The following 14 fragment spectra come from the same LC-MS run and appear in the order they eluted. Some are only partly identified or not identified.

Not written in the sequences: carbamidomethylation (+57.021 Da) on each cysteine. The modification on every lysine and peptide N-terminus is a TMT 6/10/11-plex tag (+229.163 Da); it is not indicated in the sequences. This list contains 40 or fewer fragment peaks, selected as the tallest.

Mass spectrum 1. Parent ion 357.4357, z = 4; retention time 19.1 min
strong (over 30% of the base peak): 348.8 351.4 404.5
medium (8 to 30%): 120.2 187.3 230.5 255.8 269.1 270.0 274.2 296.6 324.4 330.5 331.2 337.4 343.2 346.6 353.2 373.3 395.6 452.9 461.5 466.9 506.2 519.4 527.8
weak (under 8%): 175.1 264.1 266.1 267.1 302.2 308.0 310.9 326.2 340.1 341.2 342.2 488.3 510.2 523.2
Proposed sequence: EFNCHHVVR (confident, 99%)
Mods: only the fixed ones
Formula: C59[13C]4H96N19[15N]O16S
Precursor error: -0.1 ppm
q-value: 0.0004
Marked peaks: [(175.1, "y(1)"), (274.2, "y(2)"), (373.3, "y(3)"), (187.3, "y(3)(2+)"), (510.2, "y(4)"), (255.8, "y(4)(2+)"), (324.4, "y(5)(2+)"), (404.5, "y(6)(2+)"), (270.0, "y(6)(3+)"), (461.5, "y(7)(2+)"), (506.2, "b(2)"), (527.8, "b(6)(2+)"), (488.3, "b(2)-H2O"), (331.2, "a(1)"), (353.2, "precursor-H2O(4+)"), (120.2, "immonium F")]

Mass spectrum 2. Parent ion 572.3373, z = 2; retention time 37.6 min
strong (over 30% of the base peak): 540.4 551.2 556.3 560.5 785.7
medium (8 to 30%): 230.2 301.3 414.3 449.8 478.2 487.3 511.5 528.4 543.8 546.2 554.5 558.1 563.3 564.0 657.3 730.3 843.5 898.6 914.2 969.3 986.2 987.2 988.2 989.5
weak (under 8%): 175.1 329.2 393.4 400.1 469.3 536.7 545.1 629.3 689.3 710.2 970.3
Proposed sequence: ALNEQIAR (confident, 99%)
Mods: only the fixed ones
Formula: C46[13C]4H87N14[15N]O15
Precursor error: -0.9 ppm
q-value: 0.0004
Marked peaks: [(175.1, "y(1)"), (487.3, "y(4)"), (730.3, "y(6)"), (843.5, "y(7)"), (301.3, "b(1)"), (414.3, "b(2)"), (528.4, "b(3)"), (657.3, "b(4)"), (785.7, "b(5)"), (898.6, "b(6)"), (469.3, "y(4)-H2O"), (511.5, "b(3)-NH3"), (629.3, "a(4)"), (563.3, "precursor-H2O(2+)")]

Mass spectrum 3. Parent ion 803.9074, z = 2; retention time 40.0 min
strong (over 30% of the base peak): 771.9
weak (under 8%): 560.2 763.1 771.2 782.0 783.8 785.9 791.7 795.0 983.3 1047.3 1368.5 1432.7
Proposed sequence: M[Oxidation]GGNTVIEGVNDR (possible, 60%)
Marked peaks: [(560.2, "y(5)"), (1432.7, "b(12)"), (795.0, "precursor-H2O(2+)")]

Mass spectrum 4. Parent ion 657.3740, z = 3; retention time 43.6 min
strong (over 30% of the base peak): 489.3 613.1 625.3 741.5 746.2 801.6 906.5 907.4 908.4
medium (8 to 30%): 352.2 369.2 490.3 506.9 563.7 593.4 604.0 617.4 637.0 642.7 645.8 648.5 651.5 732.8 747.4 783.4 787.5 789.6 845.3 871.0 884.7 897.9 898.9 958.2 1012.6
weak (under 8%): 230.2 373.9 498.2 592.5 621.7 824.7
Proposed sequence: GSDQEVIQTGKPPR (confident, 99%)
Mods: only the fixed ones
Formula: C79[13C]8H146N22[15N]2O27
Precursor error: +0.2 ppm
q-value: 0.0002
Marked peaks: [(369.2, "y(3)"), (783.4, "y(5)"), (1012.6, "y(7)"), (506.9, "y(7)(2+)"), (563.7, "y(8)(2+)"), (613.1, "y(9)(2+)"), (741.5, "y(11)(2+)"), (489.3, "b(3)"), (617.4, "b(4)"), (746.2, "b(5)"), (373.9, "b(5)(2+)"), (845.3, "b(6)"), (801.6, "b(11)(2+)"), (352.2, "y(3)-NH3"), (604.0, "y(9)-H2O(2+)"), (651.5, "precursor-H2O(3+)"), (490.3, "b(3)+i"), (747.4, "b(5)+i")]

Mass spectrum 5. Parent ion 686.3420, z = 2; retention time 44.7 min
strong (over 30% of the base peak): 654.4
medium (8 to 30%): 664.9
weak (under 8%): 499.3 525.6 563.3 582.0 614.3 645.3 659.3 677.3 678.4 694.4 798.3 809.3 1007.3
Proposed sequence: AM[Oxidation]DDYSVIGR (possible, 60%)
Marked peaks: [(694.4, "y(6)"), (809.3, "y(7)"), (563.3, "b(3)"), (678.4, "b(4)")]

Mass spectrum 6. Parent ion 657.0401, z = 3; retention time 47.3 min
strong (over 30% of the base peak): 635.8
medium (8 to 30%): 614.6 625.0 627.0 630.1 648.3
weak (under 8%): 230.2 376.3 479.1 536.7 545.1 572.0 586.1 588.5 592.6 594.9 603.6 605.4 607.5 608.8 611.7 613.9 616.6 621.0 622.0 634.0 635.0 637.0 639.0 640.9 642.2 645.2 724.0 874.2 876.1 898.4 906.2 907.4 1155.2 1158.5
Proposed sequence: KLQQDVM[Oxidation]EM[Oxidation]K (probable, 90%)
Mods: oxidation on M7 and oxidation on M9
Formula: C76[13C]12H152N17[15N]3O25S2
Precursor error: -0.4 ppm
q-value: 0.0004
Marked peaks: [(635.8, "y(8)(2+)"), (536.7, "b(5)(2+)"), (586.1, "b(6)(2+)")]

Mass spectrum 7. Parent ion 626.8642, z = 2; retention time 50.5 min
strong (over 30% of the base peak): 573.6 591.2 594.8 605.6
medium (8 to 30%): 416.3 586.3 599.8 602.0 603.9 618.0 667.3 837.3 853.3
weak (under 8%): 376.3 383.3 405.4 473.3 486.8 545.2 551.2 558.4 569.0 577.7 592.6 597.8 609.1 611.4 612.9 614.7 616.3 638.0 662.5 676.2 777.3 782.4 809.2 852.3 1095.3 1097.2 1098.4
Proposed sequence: ADGLPVAPQR (confident, 99%)
Mods: only the fixed ones
Formula: C52[13C]4H94N15[15N]O16
Precursor error: +0.0 ppm
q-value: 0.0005
Marked peaks: [(667.3, "y(6)"), (837.3, "y(8)"), (416.3, "b(2)"), (473.3, "b(3)"), (586.3, "b(4)"), (782.4, "b(6)"), (853.3, "b(7)"), (383.3, "y(3)-NH3"), (558.4, "a(4)"), (618.0, "precursor-H2O(2+)")]

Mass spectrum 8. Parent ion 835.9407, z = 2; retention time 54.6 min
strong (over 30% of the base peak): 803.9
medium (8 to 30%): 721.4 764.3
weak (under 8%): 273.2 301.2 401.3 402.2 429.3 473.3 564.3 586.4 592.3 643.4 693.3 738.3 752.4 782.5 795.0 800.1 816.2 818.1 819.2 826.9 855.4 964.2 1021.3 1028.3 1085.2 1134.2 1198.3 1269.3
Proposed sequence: TAALGPDSM[Oxidation]GGPVPR (probable, 90%)
Mods: oxidation on M9
Formula: C68[13C]4H120N19[15N]O23S
Precursor error: +0.5 ppm
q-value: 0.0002
Marked peaks: [(816.2, "y(8)"), (402.2, "b(2)"), (473.3, "b(3)"), (586.4, "b(4)"), (643.4, "b(5)"), (855.4, "b(7)"), (564.3, "y(6)-H2O"), (826.9, "precursor-H2O(2+)")]

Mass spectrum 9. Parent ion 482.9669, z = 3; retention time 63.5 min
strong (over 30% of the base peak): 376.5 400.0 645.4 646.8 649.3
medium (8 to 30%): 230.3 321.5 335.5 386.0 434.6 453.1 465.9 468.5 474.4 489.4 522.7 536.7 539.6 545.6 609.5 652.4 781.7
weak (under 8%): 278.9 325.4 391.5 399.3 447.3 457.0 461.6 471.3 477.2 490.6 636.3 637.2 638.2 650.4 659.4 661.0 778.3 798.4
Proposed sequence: RVALECIK (confident, 99%)
Mods: only the fixed ones
Formula: C58[13C]8H117N15[15N]2O16S
Precursor error: -0.4 ppm
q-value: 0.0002
Marked peaks: [(376.5, "y(1)"), (489.4, "y(2)"), (649.3, "y(3)"), (325.4, "y(3)(2+)"), (778.3, "y(4)"), (386.0, "b(1)"), (335.5, "b(4)(2+)"), (798.4, "b(5)"), (400.0, "b(5)(2+)"), (536.7, "b(7)(2+)"), (477.2, "precursor-H2O(3+)"), (490.6, "y(2)+i"), (650.4, "y(3)+i")]

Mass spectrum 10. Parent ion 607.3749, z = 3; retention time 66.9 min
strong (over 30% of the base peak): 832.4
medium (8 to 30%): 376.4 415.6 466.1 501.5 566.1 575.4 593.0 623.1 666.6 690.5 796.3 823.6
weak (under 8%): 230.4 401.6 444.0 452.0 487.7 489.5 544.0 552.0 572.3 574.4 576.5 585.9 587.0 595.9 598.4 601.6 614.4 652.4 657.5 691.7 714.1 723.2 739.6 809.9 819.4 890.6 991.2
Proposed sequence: LKETAENSLK (confident, 99%)
Mods: only the fixed ones
Formula: C72[13C]12H145N16[15N]3O24
Precursor error: +0.3 ppm
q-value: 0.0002
Marked peaks: [(376.4, "y(1)"), (489.5, "y(2)"), (690.5, "y(4)"), (819.4, "y(5)"), (890.6, "y(6)"), (739.6, "y(9)(2+)"), (415.6, "b(3)(2+)"), (466.1, "b(4)(2+)"), (501.5, "b(5)(2+)"), (566.1, "b(6)(2+)"), (623.1, "b(7)(2+)"), (666.6, "b(8)(2+)"), (723.2, "b(9)(2+)"), (601.6, "precursor-H2O(3+)")]

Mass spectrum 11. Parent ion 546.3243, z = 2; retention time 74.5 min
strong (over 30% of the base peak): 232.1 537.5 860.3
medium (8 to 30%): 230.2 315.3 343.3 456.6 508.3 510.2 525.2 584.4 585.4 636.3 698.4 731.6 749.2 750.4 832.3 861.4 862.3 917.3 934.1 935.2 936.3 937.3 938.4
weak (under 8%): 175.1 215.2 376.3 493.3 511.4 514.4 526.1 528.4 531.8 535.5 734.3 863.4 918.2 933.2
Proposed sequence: LLQFEGR (confident, 99%)
Mods: only the fixed ones
Formula: C47[13C]4H83N12[15N]O13
Precursor error: +0.2 ppm
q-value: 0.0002
Marked peaks: [(175.1, "y(1)"), (232.1, "y(2)"), (508.3, "y(4)"), (636.3, "y(5)"), (749.2, "y(6)"), (343.3, "b(1)"), (584.4, "b(3)"), (731.6, "b(4)"), (860.3, "b(5)"), (917.3, "b(6)"), (215.2, "y(2)-NH3"), (315.3, "a(1)"), (537.5, "precursor-H2O(2+)"), (585.4, "b(3)+i"), (750.4, "y(6)+i"), (861.4, "b(5)+i"), (918.2, "b(6)+i")]

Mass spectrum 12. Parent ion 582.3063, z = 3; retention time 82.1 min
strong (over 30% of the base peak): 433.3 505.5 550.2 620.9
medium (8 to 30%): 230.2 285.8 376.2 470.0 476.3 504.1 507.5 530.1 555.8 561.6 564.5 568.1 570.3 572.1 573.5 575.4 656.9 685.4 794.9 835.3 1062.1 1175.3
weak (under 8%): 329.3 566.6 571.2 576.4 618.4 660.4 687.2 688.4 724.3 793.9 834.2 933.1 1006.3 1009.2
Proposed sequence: NVEM[Oxidation]FM[Oxidation]NIEK (probable, 90%)
Mods: oxidation on M4 and oxidation on M6
Formula: C70[13C]8H127N15[15N]2O23S2
Precursor error: +1.7 ppm
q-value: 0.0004
Marked peaks: [(376.2, "y(1)"), (505.5, "y(2)"), (618.4, "y(3)"), (572.1, "b(3)"), (433.3, "b(5)(2+)"), (507.5, "b(6)(2+)"), (564.5, "b(7)(2+)"), (620.9, "b(8)(2+)"), (685.4, "b(9)(2+)")]

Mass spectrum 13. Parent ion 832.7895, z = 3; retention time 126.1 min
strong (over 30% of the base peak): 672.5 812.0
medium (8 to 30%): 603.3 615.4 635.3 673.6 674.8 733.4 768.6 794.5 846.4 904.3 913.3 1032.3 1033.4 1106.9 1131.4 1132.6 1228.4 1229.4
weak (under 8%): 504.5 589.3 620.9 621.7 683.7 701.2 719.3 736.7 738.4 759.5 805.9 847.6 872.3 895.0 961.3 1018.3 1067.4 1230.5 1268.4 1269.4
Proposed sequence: LGELTM[Oxidation]QLHPVADSSPAGAK (confident, 99%)
Mods: oxidation on M6
Formula: C103[13C]8H184N26[15N]2O34S
Precursor error: +0.3 ppm
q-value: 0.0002
Marked peaks: [(672.5, "y(5)"), (846.4, "y(7)"), (1032.3, "y(9)"), (1228.4, "y(11)"), (1018.3, "b(7)"), (1268.4, "b(9)"), (733.4, "b(11)(2+)"), (768.6, "b(12)(2+)"), (913.3, "b(15)(2+)"), (872.3, "b(6)-H2O"), (904.3, "b(15)-NH3(2+) or b(15)-H2O(2+)"), (1131.4, "y(10) or b(8)"), (673.6, "y(5)+i"), (1033.4, "y(9)+i"), (1229.4, "y(11)+i"), (1269.4, "b(9)+i")]

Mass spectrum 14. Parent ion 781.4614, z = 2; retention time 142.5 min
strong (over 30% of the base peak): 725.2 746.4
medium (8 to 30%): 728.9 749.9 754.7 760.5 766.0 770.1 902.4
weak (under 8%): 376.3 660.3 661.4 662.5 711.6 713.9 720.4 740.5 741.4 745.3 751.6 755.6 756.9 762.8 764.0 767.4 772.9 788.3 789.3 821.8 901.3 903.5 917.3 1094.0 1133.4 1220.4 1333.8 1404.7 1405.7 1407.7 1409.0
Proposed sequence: LSTEQIPILYR (probable, 90%)
Mods: only the fixed ones
Formula: C69[13C]4H121N16[15N]O20
Precursor error: +0.3 ppm
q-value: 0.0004
Marked peaks: [(661.4, "y(5)"), (902.4, "y(7)"), (660.3, "b(4)"), (788.3, "b(5)"), (901.3, "b(6)"), (770.1, "b(5)-H2O"), (662.5, "y(5)+i"), (903.5, "y(7)+i")]

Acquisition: Species sampled: Homo sapiens. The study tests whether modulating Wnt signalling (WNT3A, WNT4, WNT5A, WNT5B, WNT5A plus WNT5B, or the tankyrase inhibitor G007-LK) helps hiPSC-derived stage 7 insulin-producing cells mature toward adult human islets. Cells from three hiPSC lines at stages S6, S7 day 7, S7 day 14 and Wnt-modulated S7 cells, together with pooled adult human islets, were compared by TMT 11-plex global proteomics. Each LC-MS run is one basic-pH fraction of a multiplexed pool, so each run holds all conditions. Sample conditions: run type: fraction series; material: hiPSC-derived pancreatic endocrine cells and adult pancreatic islets (mixed in TMT pool); extract: basic pH reversed-phase peptide fraction. Protease for the digest: trypsin. Acquired on Orbitrap Fusion with CID. Fragments were measured at unit resolution, so match them within 0.5 m/z.